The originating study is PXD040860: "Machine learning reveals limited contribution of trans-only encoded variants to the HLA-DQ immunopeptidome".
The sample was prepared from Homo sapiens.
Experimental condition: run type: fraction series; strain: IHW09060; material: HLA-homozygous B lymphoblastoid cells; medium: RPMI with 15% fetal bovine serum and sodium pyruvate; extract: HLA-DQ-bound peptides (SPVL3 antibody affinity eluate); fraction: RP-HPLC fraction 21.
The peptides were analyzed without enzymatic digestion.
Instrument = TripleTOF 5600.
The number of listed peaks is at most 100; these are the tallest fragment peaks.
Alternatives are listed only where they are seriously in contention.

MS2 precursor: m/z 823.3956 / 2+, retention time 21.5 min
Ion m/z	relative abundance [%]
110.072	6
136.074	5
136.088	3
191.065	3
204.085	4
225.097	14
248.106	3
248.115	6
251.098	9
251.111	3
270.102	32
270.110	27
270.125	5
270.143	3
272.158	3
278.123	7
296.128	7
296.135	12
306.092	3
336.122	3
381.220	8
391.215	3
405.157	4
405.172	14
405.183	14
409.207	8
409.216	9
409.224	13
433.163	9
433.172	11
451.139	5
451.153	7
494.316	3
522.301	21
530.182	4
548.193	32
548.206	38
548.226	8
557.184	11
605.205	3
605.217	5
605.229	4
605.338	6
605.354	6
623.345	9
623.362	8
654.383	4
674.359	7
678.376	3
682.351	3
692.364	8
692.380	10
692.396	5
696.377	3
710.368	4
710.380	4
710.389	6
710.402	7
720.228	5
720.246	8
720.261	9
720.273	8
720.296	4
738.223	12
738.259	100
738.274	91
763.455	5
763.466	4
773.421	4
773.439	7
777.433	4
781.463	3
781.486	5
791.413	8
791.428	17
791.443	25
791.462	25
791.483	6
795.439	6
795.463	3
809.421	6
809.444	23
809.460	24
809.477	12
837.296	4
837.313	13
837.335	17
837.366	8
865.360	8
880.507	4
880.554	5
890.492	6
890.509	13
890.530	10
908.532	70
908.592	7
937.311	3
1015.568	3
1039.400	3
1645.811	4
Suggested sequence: HSALITSVVPGDYDGD - 99%
Theoretical neutral mass: 1644.7631 Da
Precursor mass error: +8.2 ppm
Cleavages seen: 10 of 15
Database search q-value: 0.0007
From protein: T-cell immunomodulatory protein (ITFG1, Q8TB96)
Organism: Homo sapiens
Neutral mass: 1644.777 Da
Order not shown by the fragments: H1-S2, P10-Y13, G15-D16
Peak identities:
* 191.065 = y(2)
* 306.092 = y(3)
* 738.259 = y(7)
* 837.335 = y(8)
* 225.097 = b(2)
* 296.135 = b(3)
* 409.216 = b(4)
* 522.301 = b(5)
* 623.345 = b(6)
* 710.380 = b(7)
* 809.444 = b(8)
* 908.532 = b(9)
* 451.139 = y(4)-H2O
* 720.246 = y(7)-H2O
* 278.123 = b(3)-H2O
* 391.215 = b(4)-H2O
* 605.338 = b(6)-H2O
* 692.380 = b(7)-H2O
* 791.443 = b(8)-H2O
* 890.509 = b(9)-H2O
* 381.220 = a(4)
* 781.463 = a(8)
* 270.110 = internal PGD
* 272.158 = internal SAL
* 336.122 = internal GDY
* 433.172 = internal PGDY
* 548.193 = internal PGDYD
* 605.217 = internal PGDYDG
* 110.072 = imm H
* 136.074 = imm Y